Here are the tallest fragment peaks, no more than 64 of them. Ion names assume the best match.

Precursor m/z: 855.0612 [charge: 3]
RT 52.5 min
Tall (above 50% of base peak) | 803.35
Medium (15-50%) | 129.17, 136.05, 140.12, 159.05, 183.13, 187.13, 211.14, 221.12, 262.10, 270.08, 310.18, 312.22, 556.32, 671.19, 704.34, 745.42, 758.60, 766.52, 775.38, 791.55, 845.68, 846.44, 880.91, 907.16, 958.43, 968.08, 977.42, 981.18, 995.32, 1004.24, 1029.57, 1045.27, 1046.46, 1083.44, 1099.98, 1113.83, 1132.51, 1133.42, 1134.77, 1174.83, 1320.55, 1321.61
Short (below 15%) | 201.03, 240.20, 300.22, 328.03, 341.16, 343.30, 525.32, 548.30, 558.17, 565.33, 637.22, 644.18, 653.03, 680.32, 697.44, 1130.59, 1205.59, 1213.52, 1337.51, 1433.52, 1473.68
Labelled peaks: y2 +DK at 262.10, y6 at 745.42, y7 +T at 846.44, y8 +M at 977.42, y10 +DL at 1205.59, y11 +D at 1320.55, y15^2+ at 880.91, b3^2+ +RDE at 201.03, b6 +ESS at 704.34, b7 +V at 803.35, b9 +PE at 1029.57, b10 +T at 1130.59, b13 +IDD at 1473.68, b17^2+ at 958.43, a1 at 129.17, a7 at 775.38
Peptide call: RDEESSVPETIDDLMTPEEKDK
How sure: 0.99
Competing matches: none found
Modified residues: none; Explained intensity: 35%; Backbone bonds with an ion: 13 of 21; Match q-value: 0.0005; Organism: Mus musculus; Measured neutral mass: 2562.162 Da; Stretches of unproven order: R1-E3, E4-S6, P8-E9, E18-K20, D21-K22

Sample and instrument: Sample source (organism): Mus musculus. Sample conditions: strain: Swiss; material: brain synaptic membrane fraction; time: postnatal day 15; extract: co-immunoprecipitation, on-bead tryptic digest. Protein cleavage by trypsin. Precursors were fragmented using HCD; instrument: Orbitrap Fusion. Fragment m/z values are accurate only to about 0.5.